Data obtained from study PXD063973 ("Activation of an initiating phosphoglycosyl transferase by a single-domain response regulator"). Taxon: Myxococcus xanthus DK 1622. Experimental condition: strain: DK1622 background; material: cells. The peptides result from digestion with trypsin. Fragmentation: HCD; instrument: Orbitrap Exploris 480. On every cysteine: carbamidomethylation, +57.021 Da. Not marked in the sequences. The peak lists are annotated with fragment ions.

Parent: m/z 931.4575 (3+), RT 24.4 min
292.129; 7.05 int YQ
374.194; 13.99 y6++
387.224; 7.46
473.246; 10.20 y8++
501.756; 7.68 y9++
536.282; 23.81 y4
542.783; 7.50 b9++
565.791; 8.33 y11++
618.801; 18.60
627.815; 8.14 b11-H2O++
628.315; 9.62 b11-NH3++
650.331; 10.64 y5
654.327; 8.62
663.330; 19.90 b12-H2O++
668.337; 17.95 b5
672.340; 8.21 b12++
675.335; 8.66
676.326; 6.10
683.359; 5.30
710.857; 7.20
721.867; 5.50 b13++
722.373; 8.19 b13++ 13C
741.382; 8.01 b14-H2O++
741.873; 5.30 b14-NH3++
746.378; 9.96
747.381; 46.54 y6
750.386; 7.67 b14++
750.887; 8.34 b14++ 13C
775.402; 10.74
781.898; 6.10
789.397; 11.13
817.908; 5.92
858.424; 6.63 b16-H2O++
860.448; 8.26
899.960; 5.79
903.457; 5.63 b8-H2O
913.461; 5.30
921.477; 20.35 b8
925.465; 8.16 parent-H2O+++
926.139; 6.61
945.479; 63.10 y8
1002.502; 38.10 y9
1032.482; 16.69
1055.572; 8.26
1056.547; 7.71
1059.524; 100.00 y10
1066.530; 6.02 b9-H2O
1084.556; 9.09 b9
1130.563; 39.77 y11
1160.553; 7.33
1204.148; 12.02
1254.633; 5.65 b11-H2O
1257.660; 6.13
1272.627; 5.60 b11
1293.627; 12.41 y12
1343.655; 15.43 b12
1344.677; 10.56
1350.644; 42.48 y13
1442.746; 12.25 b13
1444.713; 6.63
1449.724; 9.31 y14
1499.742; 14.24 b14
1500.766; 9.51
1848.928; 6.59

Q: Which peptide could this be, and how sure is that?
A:
#1 KFYQTPGVYSTAVGYAGGPTPNPTYR (confidence 0.99)

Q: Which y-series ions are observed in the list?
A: y4, y5, y6, y8, y9, y10, y11, y12, y13 and y14.

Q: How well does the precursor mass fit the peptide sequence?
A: The theoretical m/z is 931.4608, which gives an error of -3.5 ppm.